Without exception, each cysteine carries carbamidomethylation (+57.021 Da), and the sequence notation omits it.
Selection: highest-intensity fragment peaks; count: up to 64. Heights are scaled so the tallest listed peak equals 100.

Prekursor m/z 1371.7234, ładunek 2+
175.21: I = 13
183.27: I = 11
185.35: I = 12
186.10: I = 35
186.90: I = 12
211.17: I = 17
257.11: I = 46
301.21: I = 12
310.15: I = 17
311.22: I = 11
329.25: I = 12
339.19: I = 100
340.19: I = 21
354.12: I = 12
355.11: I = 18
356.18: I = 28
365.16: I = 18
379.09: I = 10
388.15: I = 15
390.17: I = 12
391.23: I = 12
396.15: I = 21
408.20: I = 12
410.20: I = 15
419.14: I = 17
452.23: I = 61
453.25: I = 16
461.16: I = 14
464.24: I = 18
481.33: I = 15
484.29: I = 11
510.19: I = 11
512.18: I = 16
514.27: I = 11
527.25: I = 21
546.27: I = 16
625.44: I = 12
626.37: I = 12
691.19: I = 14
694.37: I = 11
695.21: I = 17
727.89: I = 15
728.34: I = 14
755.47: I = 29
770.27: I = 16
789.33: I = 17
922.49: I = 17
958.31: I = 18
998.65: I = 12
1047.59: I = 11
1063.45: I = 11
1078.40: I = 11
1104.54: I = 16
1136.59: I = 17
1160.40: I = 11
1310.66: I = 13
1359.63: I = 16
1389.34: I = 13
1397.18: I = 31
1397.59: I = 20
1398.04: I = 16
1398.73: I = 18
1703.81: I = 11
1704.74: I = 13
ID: ANAVPIQIPIGSENEFTGIVDLVAM[+15.9949]K (prob. 0.90)
Modified residues: oxidation on M25 | Molecular formula: C122H200N30O39S | Intensity explained: 23% | Bonds covered: 7 of 25 | From protein: Elongation factor G 1 (fusA1, Q118Z3) | Precursor neutral mass: 2741.432 Da | Residues whose order the peaks leave open: A1-N2, I6-Q7, I8-L22, A24-K26
Ions assigned:
| m/z | ion |
|---|---|
| 365.16 | y3 |
| 464.24 | y4 |
| 186.10 | b2 |
| 257.11 | b3 |
| 356.18 | b4 |
| 453.25 | b5 |
| 694.37 | b7 |
| 339.19 | b4-NH3 |

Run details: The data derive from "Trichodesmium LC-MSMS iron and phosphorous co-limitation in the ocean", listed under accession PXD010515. Taxon: Trichodesmium erythraeum IMS101. Recorded for this sample: strain: IMS101. Proteins were subjected to digestion with trypsin. Measurements were performed with Orbitrap Fusion as the instrument. MS2 resolution: low (0.5 m/z tolerance).